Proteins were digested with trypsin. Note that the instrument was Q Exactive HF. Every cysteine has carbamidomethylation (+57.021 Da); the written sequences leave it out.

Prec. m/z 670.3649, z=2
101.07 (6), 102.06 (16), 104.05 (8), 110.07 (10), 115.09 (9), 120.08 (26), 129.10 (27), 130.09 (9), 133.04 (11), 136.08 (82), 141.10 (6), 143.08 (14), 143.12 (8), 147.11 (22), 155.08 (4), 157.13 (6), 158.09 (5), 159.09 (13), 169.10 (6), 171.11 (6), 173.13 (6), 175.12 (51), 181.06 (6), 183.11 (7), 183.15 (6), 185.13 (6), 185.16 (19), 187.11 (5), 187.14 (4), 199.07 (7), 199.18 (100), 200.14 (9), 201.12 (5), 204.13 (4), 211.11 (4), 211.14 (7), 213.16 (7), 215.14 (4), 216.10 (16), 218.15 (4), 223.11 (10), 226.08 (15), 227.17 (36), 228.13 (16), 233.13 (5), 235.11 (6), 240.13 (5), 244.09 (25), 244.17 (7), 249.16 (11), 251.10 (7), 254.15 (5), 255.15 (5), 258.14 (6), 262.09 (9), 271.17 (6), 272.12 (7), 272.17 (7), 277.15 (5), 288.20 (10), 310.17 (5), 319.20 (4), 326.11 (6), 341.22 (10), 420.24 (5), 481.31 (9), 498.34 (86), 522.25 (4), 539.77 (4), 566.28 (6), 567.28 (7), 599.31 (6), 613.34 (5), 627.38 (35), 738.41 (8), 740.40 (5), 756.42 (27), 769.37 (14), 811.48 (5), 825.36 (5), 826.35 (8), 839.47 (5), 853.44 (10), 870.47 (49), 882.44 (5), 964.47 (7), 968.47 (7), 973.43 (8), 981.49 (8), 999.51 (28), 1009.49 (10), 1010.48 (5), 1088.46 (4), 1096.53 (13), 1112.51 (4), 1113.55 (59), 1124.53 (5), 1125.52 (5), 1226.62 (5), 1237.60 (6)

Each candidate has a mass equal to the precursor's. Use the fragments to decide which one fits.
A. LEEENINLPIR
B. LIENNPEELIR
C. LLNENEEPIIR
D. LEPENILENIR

Choice C (LLNENEEPIIR). For the b and y ions, the match counts are 4 for A, 7 for B, 10 for C and 3 for D.

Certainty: very high, 99%
Interpreted peaks:
199.18  a2
498.34  y4
1113.55  y9
175.12  y1
870.47  y7
227.17  b2
627.38  y5
999.51  y8
756.42  y6
244.09  int NE
228.13  int LN
102.06  imm E
216.10  int NE-CO
226.08  int NE-H2O
1096.53  y9-NH3
288.20  y2
853.44  y7-NH3
341.22  b3
481.31  y4-NH3
200.14  int LN-CO
738.41  y6-H2O
981.49  y8-H2O
567.28  b5-NH3
211.14  int PI
271.17  y2-NH3
183.15  int PI-CO
825.36  b7-NH3
158.09  y1-NH3